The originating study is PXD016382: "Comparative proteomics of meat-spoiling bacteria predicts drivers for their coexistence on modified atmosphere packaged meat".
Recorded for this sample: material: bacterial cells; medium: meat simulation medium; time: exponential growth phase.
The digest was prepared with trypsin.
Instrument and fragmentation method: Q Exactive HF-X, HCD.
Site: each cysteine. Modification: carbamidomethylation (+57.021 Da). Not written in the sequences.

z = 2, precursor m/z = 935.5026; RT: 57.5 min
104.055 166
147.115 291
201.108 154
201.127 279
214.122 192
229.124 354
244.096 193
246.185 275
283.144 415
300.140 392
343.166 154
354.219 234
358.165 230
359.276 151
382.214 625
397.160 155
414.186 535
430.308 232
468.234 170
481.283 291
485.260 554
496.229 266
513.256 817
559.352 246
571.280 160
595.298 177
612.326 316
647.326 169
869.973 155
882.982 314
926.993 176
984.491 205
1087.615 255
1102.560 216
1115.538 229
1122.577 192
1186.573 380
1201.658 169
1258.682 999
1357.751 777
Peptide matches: {"MPANVVGNGEQTIEALVK": "firm, 99%"}
Mods: none | Cleavages seen: 10 of 17 | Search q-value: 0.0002 | Measured neutral mass: 1868.991 Da
Assignments:
Imm-M	104.055
y1	147.115
a2	201.108
NV internal	214.122
y2	246.185
PAN internal	283.144
b3	300.140
PANV internal	382.214
b4-17	397.160
b4	414.186
y4	430.308
PANVV internal	481.283
a5	485.260
b5-17	496.229
b5	513.256
y5	559.352
b6-17	595.298
b6	612.326
parent-17^2	926.993
y10	1087.615
y11	1201.658
y12	1258.682
y13	1357.751
Likely interfering peptide: EVVNEIAMLM(+15.99)AYEVSR, charge 2, m/z 935.48; its peaks: b2 229.124, b5 571.280, y8 984.491, y9 1115.538, y10 1186.573